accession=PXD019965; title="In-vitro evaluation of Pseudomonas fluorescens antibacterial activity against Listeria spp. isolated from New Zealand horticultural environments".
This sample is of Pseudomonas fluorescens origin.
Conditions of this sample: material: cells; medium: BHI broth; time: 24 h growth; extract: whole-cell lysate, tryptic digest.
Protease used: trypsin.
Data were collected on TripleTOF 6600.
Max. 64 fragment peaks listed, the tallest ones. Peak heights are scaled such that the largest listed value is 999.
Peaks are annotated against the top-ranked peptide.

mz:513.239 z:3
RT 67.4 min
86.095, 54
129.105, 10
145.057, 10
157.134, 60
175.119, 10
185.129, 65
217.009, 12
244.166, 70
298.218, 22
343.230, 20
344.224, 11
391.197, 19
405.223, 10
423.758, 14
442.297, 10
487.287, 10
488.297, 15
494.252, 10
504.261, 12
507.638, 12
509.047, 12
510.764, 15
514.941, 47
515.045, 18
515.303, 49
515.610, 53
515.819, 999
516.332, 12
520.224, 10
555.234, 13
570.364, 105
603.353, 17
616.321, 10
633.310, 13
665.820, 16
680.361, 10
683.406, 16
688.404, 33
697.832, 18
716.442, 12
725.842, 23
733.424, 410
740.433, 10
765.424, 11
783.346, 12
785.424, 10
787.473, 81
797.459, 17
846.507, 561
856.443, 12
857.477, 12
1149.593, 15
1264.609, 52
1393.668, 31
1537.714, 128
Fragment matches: y1 +R = 175.119 | y8^2 = 510.764 | y9 +E = 1149.593 | y10 +D = 1264.609 | y11 +E = 1393.668 | y12^2 +G = 725.842 | y7-17 = 856.443 | parent = 1537.714 | immonium L/I = 86.095
First choice: SGEDEFADGWRLR
Estimated confidence: 0.90
PTMs: none; Residues whose order the peaks leave open: F6-L12